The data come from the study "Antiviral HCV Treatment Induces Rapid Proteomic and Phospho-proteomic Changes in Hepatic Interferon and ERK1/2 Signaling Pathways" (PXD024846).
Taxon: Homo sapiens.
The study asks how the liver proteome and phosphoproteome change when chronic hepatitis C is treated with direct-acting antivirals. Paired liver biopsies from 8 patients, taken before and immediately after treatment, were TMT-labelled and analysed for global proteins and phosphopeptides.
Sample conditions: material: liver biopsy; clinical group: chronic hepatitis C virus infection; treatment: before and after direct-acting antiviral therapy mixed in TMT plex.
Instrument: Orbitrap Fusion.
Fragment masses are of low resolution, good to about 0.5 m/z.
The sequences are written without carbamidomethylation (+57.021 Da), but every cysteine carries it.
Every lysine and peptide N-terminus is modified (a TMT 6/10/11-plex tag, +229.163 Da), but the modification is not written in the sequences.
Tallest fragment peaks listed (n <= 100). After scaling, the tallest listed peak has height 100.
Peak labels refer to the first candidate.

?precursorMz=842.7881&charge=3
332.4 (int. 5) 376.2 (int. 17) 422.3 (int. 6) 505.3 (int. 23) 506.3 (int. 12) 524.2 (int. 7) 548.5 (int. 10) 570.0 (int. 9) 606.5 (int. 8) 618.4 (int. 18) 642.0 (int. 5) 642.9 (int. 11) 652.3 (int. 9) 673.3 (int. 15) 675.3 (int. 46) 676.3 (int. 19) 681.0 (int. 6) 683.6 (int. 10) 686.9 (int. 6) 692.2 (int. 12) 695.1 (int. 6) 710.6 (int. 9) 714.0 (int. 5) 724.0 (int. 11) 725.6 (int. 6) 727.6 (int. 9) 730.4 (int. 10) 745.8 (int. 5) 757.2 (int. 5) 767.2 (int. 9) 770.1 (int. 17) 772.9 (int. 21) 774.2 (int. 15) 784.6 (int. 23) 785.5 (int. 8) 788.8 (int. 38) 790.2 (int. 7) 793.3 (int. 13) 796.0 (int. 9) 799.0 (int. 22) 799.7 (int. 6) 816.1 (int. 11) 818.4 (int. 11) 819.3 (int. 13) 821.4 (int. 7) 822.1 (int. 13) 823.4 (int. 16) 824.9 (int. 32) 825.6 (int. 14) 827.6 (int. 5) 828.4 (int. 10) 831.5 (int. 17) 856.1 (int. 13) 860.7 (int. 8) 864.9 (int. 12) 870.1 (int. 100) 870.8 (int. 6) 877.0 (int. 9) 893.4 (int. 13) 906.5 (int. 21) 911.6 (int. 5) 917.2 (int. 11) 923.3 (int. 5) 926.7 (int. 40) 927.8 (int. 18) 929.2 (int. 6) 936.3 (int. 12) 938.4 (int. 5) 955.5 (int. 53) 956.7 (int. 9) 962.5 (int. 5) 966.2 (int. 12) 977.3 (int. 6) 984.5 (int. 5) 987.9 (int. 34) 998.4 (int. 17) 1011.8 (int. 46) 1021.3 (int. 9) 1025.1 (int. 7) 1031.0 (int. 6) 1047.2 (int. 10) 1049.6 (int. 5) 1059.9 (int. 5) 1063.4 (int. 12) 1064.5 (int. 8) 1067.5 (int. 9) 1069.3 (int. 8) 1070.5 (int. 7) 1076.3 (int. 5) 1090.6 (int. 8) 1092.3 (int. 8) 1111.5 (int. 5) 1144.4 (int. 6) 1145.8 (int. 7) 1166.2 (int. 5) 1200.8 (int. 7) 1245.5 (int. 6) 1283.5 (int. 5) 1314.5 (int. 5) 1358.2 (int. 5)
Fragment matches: 376.2 y1, 505.3 y2, 618.4 y3, 675.3 y4, 673.3 b3, 998.4 b6, 1283.5 b9, 870.1 b13++, 926.7 b14++, 955.5 b15++, 1011.8 b16++, 906.5 b15-H3PO4++, 962.5 b16-H3PO4++, 676.3 y4 13C
Assignment: YS(ph)IPDLAVDVEQVIGLEK (fair, 75%); Y(ph)SIPDLAVDVEQVIGLEK (speculative, 25%)
These differ only in where the modification sits.
Organism: Homo sapiens | Measured neutral mass: 2525.342 Da